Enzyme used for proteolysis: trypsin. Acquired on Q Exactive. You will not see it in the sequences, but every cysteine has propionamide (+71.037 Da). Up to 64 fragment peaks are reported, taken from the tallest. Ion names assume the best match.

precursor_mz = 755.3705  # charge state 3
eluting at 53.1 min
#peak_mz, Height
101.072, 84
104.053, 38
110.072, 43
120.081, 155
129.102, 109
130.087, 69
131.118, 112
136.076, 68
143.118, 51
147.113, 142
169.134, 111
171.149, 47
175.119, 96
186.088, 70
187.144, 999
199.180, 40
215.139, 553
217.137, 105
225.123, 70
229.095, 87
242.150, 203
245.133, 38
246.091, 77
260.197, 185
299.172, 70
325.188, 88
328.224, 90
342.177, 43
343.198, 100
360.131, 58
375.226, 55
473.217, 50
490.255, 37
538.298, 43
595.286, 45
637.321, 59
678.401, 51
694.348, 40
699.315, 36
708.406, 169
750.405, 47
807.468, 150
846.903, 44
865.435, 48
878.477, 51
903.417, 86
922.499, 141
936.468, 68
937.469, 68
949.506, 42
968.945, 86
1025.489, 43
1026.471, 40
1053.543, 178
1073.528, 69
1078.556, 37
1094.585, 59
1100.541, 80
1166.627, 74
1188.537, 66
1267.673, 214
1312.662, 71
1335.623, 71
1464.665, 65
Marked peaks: y1 +K = 147.113; y2 +L = 260.197; y3 +D = 375.226; y4 +D = 490.255; y5 +F = 637.321; y6 +I = 750.405; y7 +D = 865.435; y8 +A = 936.468; y9 +H = 1073.528; y11 +FD = 1335.623; y12 +E = 1464.665; y15++ +NNL = 903.417; y16++ +M = 968.945; y17++ +I = 1025.489; b2 +TL = 215.139; b3 +I = 328.224; y1-H2O = 129.102; y1-NH3 = 130.087; a2 = 187.144; IM-CO internal = 217.137; NN internal = 229.095; IM internal = 245.133; MN internal = 246.091; NNL internal = 342.177; IMNN internal = 473.217; imm. M = 104.053; imm. H = 110.072; imm. F = 120.081; y8 isotope = 937.469
Proposed peptide: TLIMNNLEFDHADIFDDLK (almost certain)
Mods: none | Precursor mass error: +2.9 ppm | Intensity explained: 55% | Backbone bonds with an ion: 14 of 18 | Residues whose order the peaks leave open: T1-L2, N5-L7, F9-D10